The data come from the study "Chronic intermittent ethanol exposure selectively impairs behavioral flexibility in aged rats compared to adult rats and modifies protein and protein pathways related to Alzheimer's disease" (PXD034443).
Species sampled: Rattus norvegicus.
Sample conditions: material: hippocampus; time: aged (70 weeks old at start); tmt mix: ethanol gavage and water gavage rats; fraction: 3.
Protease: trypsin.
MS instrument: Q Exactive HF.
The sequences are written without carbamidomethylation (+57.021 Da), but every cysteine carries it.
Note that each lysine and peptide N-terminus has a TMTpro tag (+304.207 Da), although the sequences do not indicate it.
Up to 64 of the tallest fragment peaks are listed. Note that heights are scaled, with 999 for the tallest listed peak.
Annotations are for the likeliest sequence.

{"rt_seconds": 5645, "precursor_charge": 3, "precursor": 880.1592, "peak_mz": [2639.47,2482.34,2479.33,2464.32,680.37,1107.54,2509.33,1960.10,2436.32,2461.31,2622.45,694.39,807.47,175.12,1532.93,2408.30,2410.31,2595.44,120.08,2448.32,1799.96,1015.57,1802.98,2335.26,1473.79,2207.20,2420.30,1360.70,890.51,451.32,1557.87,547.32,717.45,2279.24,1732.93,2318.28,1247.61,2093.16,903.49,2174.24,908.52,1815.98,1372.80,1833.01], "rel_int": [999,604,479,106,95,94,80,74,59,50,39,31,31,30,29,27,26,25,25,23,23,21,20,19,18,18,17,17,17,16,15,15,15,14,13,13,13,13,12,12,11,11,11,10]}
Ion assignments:
Imm-F 120.08
y1 175.12
b3 547.32
y6 680.37
b4 694.39
b5 807.47
b6-H2O 890.51
b6 908.52
y11 1107.54
First choice: GANFITQILLRPGASDLTGSFR
Match confidence: good, 90%
Chemical formula: C112[13C]7H193N31[15N]2O34
Precursor mass error: -0.2 ppm
Explained intensity: 11%
Observed mass: 2637.456 Da